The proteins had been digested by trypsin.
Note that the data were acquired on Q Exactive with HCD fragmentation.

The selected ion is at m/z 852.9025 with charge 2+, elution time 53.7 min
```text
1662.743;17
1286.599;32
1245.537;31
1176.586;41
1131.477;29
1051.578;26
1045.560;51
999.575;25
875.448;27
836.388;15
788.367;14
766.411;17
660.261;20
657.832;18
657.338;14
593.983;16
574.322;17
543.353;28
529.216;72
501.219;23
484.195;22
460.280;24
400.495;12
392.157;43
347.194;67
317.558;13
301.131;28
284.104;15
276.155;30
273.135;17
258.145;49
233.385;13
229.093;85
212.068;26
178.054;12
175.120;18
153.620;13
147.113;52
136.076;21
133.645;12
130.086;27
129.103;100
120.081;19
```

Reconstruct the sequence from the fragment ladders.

Neutral precursor mass: 1703.790 Da, from m/z 852.9025 at charge 2+.

y-ion ladder, read starting at the C-terminus, from H2O plus a proton (19.018):
y1 147.113: +128.095 = K
y2 276.155: +129.042 = E
y3 347.194: +71.039 = A
y4 460.280: +113.086 = L/I
y5 574.322: +114.042 = N
y(n) 875.448: +301.126 = possibly D + W (order not shown)
y(n) 1045.560: +170.112 = possibly A + V, or G + L/I (order not shown)
y(n) 1176.586: +131.026 = M
What is left from the last y ion to MH+: 528.21 = an open gap

b series (read from the N-terminus; start 1.007, a proton):
b2 229.093: +228.086 = possibly M + P, or N + N (order not shown)
b3 392.157: +163.064 = Y
b4 529.216: +137.059 = H
b5 660.261: +131.045 = M
b(n) 1131.477: +471.216 = an open gap
b(n) 1245.537: +114.060 = N

Partial sequence: [228.086]YHM[170.112][301.126]NLAEK. Each L may be isoleucine.

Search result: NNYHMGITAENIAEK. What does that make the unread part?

Gap 228.086 -> NN (228.086)
Gap 170.112 -> GI (170.106)
Gap 301.126 -> TAE (301.127)
Its calculated mass is 1703.794 Da, and the precursor gives 1703.790.

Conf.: very strong
What each peak is: {"y1-H2O": 129.103, "y1-NH3": 130.086, "immonium Y": 136.076, "y1": 147.113, "b2-NH3": 212.068, "b2": 229.093, "y2-H2O": 258.145, "int. YH-CO": 273.135, "y2": 276.155, "int. YH": 301.131, "y3": 347.194, "b3": 392.157, "y4": 460.280, "a4": 501.219, "b4": 529.216, "y5": 574.322, "y12^2": 657.338, "b5": 660.261, "y8": 875.448, "y10": 1045.560, "b10": 1131.477, "y11": 1176.586, "b11": 1245.537}